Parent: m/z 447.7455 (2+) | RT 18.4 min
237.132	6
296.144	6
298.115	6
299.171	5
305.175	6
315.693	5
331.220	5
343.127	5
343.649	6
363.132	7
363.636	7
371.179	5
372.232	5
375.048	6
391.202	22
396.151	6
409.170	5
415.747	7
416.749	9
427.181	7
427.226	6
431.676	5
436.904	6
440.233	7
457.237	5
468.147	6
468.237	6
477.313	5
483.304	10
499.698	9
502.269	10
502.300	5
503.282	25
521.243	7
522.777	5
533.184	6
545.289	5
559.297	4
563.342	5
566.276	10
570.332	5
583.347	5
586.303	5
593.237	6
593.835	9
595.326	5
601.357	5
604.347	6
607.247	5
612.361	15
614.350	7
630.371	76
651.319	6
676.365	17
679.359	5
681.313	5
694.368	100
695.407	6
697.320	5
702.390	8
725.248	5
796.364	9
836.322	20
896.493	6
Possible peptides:
* SIFRPM[Oxidation]K	75%
* something unlisted	25%
Observed mass: 893.476 Da
Labelled peaks:
  694.368 y5+
  630.371 y5-CH4SO+
  391.202 y3+
  483.304 y4-CH4SO+
  415.747 prec-CH4SO++
  583.347 b5-H2O+
  601.357 b5+

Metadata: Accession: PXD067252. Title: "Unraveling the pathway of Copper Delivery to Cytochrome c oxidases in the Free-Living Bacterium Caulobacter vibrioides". Organism of origin: Caulobacter vibrioides NA1000. Sample details: strain: NA1000; material: whole cells. Proteolytic enzyme: trypsin. Spectra were acquired on timsTOF Pro.